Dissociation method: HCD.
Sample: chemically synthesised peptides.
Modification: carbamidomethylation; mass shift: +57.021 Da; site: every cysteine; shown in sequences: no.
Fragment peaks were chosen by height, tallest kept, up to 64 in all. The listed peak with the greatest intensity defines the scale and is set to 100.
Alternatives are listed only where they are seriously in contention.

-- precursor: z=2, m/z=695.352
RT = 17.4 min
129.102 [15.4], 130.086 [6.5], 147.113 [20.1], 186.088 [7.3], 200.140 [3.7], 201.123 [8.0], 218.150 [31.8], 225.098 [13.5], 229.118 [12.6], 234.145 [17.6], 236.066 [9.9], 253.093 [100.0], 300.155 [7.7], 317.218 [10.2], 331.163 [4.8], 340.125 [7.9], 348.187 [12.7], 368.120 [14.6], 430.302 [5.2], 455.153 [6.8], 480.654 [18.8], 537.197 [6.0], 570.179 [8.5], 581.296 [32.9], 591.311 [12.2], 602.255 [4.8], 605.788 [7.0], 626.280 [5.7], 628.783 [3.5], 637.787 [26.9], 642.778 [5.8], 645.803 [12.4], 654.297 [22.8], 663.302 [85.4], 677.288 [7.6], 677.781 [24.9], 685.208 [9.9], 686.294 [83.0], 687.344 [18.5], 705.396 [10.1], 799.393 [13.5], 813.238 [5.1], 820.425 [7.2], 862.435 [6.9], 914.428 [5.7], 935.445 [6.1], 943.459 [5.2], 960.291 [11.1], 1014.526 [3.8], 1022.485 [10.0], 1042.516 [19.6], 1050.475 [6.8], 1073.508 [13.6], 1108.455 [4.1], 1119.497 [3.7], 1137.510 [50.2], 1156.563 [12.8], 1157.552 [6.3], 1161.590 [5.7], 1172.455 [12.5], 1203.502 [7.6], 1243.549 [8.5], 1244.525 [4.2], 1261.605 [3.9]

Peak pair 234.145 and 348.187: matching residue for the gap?
Subtraction gives 114.042, which matches the residue mass of asparagine (N) (114.043).

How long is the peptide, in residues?
13 residues in total.

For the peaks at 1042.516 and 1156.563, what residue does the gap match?
Measured gap 114.047 versus residue mass 114.043: a match to asparagine (N).

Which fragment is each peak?
147.11 (y1 +K) | 234.15 (y2 +S) | 348.19 (y3 +N) | 591.31 (y6 +SGV) | 862.44 (y8 +RD) | 1161.59 (y11 +ALD) | 581.30 (y11++) | 229.12 (b2 +VE) | 300.16 (b3 +A) | 799.39 (b7) | 1042.52 (b10 +SGV) | 1156.56 (b11 +N) | 129.10 (y1-H2O) | 130.09 (y1-NH3) | 331.16 (y3-NH3) | 201.12 (a2) | 1014.53 (a10)

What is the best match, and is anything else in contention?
{"VEALDRDSGVNSK": "99%"}

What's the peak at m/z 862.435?
Assignment for m/z 862.435: y8, i.e. the last 8 residues (RDSGVNSK), charge 1+.